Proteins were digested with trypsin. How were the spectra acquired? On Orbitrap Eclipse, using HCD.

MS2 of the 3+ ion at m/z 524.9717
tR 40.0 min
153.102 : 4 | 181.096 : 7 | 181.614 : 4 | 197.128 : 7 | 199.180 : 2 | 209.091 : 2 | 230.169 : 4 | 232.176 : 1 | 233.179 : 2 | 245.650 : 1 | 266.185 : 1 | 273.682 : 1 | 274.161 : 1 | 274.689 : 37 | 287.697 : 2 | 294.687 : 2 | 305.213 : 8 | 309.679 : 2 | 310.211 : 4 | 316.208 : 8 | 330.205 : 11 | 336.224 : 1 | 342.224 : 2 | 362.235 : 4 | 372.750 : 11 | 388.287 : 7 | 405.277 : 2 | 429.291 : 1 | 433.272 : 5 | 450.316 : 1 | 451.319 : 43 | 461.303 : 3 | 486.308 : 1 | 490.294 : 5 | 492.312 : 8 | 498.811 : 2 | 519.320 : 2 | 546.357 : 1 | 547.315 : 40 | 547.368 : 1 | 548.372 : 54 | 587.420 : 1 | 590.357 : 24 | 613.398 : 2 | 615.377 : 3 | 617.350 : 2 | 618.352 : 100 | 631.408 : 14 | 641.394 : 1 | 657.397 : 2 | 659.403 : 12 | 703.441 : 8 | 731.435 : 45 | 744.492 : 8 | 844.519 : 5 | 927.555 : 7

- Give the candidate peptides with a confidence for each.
  [TMTpro]-GAGGALLT[Phospho]PK[TMTpro], probability 99%

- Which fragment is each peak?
  451.319 -> y(1)+, 548.372 -> y(2)+, 274.689 -> y(2)++, 362.235 -> b(1)+, 433.272 -> b(2)+, 490.294 -> b(3)+, 547.315 -> b(4)+, 618.352 -> b(5)+, 731.435 -> b(6)+, 844.519 -> b(7)+, 631.408 -> y(3)-H3PO4+, 316.208 -> y(3)-H3PO4++, 744.492 -> y(4)-H3PO4+, 372.750 -> y(4)-H3PO4++, 429.291 -> y(5)-H3PO4++, 927.555 -> b(8)-H3PO4+, 405.277 -> a(2)+, 519.320 -> a(4)+, 590.357 -> a(5)+, 703.441 -> a(6)+, 492.312 -> precursor-H3PO4+++, 305.213 -> cleaved tag

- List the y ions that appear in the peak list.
  y1 and y2.

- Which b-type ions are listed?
  b1, b2, b3, b4, b5, b6 and b7.

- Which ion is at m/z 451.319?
  m/z 451.319: y(1)+, the last residue (K), charge 1+.

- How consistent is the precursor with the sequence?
  Taking 524.9717 as the calculated m/z, the error equals 0.0 ppm.